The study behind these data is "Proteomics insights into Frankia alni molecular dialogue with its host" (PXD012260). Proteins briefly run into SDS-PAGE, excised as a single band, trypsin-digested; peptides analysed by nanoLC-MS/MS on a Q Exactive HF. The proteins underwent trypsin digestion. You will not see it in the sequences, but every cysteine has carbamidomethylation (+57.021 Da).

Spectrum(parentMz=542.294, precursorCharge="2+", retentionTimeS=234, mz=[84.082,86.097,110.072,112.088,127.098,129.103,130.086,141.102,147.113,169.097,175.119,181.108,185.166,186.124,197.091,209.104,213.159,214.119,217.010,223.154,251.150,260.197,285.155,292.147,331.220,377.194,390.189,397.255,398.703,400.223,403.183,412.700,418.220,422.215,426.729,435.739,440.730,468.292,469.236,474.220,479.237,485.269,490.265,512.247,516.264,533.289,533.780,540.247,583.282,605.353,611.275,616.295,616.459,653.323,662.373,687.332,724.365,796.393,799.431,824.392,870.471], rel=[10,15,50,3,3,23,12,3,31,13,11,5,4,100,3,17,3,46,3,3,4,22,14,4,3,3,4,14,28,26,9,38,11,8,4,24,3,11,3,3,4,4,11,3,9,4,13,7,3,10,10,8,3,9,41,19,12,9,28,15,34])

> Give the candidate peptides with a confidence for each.
#1 NVAHGHAHIK, high

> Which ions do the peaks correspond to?
147.113 = y(1), 260.197 = y(2), 397.255 = y(3), 468.292 = y(4), 605.353 = y(5), 662.373 = y(6), 799.431 = y(7), 400.223 = y(7)^2, 870.471 = y(8), 435.739 = y(8)^2, 485.269 = y(9)^2, 214.119 = b(2), 285.155 = b(3), 422.215 = b(4), 479.237 = b(5), 616.295 = b(6), 687.332 = b(7), 824.392 = b(8), 412.700 = b(8)^2, 469.236 = b(9)^2, 129.103 = y(1)-18, 130.086 = y(1)-17, 197.091 = b(2)-17, 186.124 = a(2), 796.393 = a(8), 533.289 = precursor-18^2, 533.780 = precursor-17^2, 181.108 = int. AH-28, 209.104 = int. AH, 223.154 = int. HI-28, 251.150 = int. HI, 403.183 = int. AHGH, 84.082 = imm. K-17, 86.097 = imm. L/I, 110.072 = imm. H

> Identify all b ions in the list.
b2, b3, b4, b5, b6, b7, b8 and b9.

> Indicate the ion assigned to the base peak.
That peak, m/z 186.124, is a(2): the first 2 residues (NV), charge 1+, minus CO.

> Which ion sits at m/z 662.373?
At m/z 662.373: y(6), corresponding to the last 6 residues (GHAHIK), charge 1+.